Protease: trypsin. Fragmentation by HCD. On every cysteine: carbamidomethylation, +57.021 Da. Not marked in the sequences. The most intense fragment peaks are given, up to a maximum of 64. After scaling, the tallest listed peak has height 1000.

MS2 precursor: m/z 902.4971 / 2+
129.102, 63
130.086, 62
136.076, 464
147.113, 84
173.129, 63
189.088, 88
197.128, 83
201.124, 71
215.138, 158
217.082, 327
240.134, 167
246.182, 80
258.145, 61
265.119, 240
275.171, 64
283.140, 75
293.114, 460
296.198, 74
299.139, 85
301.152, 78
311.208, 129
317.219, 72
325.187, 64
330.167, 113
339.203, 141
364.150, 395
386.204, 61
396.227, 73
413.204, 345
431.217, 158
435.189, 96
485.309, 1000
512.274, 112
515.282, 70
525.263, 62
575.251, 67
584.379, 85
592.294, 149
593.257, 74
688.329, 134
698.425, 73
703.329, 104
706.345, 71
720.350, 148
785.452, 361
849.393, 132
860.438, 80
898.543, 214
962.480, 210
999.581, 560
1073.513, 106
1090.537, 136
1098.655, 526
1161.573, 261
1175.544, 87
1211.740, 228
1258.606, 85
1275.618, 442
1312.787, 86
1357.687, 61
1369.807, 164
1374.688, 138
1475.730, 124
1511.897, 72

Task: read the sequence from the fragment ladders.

Precursor at m/z 902.4971 and 2+, hence neutral mass 1802.980 Da.

y series, reading in from the C-terminus, initial value water plus a proton (19.018):
y1 147.113: +128.095 = K
y2 246.182: +99.069 = V
y3 317.219: +71.037 = A
y5 485.309: +168.090 = maybe A + P; order not shown
y6 584.379: +99.070 = V
y7 698.425: +114.046 = N
y8 785.452: +87.027 = S
y9 898.543: +113.091 = L/I
y10 999.581: +101.038 = T
y11 1098.655: +99.074 = V
y12 1211.740: +113.085 = L/I
y13 1312.787: +101.047 = T
y14 1369.807: +57.020 = G
y16 1511.897: +142.090 = maybe A + A
From the last y ion up to MH+: 292.09 = maybe E + Y; order not shown

Start at 1.007 (a proton) and follow the b series from the N-terminus:
b2 293.114: +292.107 = maybe E + Y; order not shown
b3 364.150: +71.036 = A
b4 435.189: +71.039 = A
b6 593.257: +158.068 = maybe A + S, or G + T; order not shown
b7 706.345: +113.088 = L/I

What the steps support is [292.107 Da]AAGTLVTLSNV[168.090 Da]AVK; they leave the rest open. Leu and Ile weigh the same, so both are written L.

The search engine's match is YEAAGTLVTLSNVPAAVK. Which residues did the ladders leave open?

292.107: YE, 292.106 by calculation
168.090: PA, 168.090 by calculation
Calculated mass 1802.978 Da; observed 1802.980 Da.

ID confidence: high
Fragment assignments:
147.113: y1
246.182: y2
317.219: y3
485.309: y5
584.379: y6
698.425: y7
785.452: y8
898.543: y9
999.581: y10
1098.655: y11
1211.740: y12
1312.787: y13
1369.807: y14
1511.897: y16
293.114: b2
364.150: b3
435.189: b4
593.257: b6
706.345: b7
129.102: y1-H2O
130.086: y1-NH3
575.251: b6-H2O
688.329: b7-H2O
265.119: a2
173.129: internal VT-CO
197.128: internal VP
201.124: internal VT
215.138: internal TL
240.134: internal PAA
283.140: internal SNV-H2O
301.152: internal SNV
339.203: internal VPAA
136.076: immonium Y
Probable second peptide in the scan: SEITVNAQLEQSTEQK (2+), giving b2 217.082, y2 275.171, b3 330.167, b4 431.217, y5 592.294, y6 720.350, y7 849.393, y8 962.480, y9 1090.537, y10 1161.573, y11 1275.618, y12 1374.688, y13 1475.730